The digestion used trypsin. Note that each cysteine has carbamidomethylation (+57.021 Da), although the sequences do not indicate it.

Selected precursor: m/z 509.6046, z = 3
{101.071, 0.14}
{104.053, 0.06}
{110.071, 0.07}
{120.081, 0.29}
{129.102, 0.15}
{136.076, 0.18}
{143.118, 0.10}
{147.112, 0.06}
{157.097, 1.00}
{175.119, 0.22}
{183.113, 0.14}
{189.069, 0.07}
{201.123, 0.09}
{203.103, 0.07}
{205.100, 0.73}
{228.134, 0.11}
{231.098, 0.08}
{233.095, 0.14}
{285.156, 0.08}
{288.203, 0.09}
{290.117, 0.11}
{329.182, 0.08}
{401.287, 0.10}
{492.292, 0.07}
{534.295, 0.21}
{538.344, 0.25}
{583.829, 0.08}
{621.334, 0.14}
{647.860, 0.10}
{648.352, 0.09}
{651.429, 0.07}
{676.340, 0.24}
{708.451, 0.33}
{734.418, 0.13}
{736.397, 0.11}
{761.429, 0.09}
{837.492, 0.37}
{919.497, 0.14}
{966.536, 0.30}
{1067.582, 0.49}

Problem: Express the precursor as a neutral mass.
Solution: 1525.792 Da; that is (m/z − 1.00728) times 3.

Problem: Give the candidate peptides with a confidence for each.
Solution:
#1 TMGAVTEEGLHLIR | 99%

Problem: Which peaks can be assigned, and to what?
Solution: 104.053 is imm(M) | 110.071 is imm(H) | 175.119 is y1 | 183.113 is internal VT-H2O | 189.069 is internal MG | 201.123 is internal VT | 203.103 is internal TE-CO | 205.100 is a2 | 228.134 is internal GAV | 231.098 is internal TE | 233.095 is b2 | 288.203 is y2 | 290.117 is b3 | 329.182 is internal GAVT | 401.287 is y3 | 534.295 is y9 2+ | 538.344 is y4 | 583.829 is y10 2+ | 647.860 is y12 2+ | 651.429 is y5 | 708.451 is y6 | 837.492 is y7 | 966.536 is y8 | 1067.582 is y9
Probable second peptide in the scan: VGQLELFGR (2+), giving 157.097 is b2 | 285.156 is b3 | 492.292 is y4 | 621.334 is y5 | 734.418 is y6 | 919.497 is y8